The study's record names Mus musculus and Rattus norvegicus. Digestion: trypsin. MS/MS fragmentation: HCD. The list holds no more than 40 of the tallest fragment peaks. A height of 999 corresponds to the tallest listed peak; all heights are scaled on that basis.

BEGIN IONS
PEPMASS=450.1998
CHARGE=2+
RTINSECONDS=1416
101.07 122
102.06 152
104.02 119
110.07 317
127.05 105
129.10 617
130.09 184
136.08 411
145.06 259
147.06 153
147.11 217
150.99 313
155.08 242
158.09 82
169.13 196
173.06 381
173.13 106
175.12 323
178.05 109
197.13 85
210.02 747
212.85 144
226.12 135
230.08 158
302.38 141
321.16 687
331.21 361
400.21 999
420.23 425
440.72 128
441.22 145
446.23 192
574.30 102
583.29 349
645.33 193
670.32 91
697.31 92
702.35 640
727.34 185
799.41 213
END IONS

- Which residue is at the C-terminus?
  K (lysine).

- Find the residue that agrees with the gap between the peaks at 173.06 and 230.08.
  The distance between the peaks is 57.02, which fits the residue mass of glycine (G), 57.02.

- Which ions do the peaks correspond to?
  129.10 (y1-H2O), 130.09 (y1-NH3), 136.08 (immonium Y), 145.06 (a2), 147.11 (y1), 173.06 (b2), 230.08 (b3), 321.16 (y2), 420.23 (y3), 583.29 (y4), 670.32 (y5), 727.34 (y6)

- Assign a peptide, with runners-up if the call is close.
  DGGSYVC(pam)K
Match probability: 0.90

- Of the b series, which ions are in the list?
  b2 and b3.